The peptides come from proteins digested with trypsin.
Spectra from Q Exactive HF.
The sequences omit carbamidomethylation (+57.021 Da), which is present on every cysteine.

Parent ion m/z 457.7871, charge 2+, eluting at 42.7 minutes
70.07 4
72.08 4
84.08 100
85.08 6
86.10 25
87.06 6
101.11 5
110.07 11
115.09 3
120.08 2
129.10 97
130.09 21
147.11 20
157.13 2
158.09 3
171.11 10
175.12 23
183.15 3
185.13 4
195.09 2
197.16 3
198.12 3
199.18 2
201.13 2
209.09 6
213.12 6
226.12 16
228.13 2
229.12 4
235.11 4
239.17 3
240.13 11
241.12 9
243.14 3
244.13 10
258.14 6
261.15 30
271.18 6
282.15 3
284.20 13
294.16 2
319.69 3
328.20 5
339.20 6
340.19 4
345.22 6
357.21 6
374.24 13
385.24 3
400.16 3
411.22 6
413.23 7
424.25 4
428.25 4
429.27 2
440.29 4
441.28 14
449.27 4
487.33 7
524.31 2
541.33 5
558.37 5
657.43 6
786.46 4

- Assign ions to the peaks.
  - 147.11: y1
- 374.24: y3
- 487.33: y4
- 558.37: y5
- 657.43: y6
- 786.46: y7
- 258.14: b2
- 357.21: b3
- 428.25: b4
- 541.33: b5
- 129.10: y1-H2O
- 243.14: y2-H2O
- 244.13: y2-NH3
- 240.13: b2-H2O
- 241.12: b2-NH3
- 339.20: b3-H2O
- 340.19: b3-NH3
- 411.22: b4-NH3
- 524.31: b5-NH3
- 101.11: a1
- 449.27: parent-NH3++
- 284.20: VAL internal
- 72.08: immonium V
- 84.08: immonium K-NH3
- 86.10: immonium L/I
- 87.06: immonium N

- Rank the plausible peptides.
  KEVALLNK
How sure: secure, 99%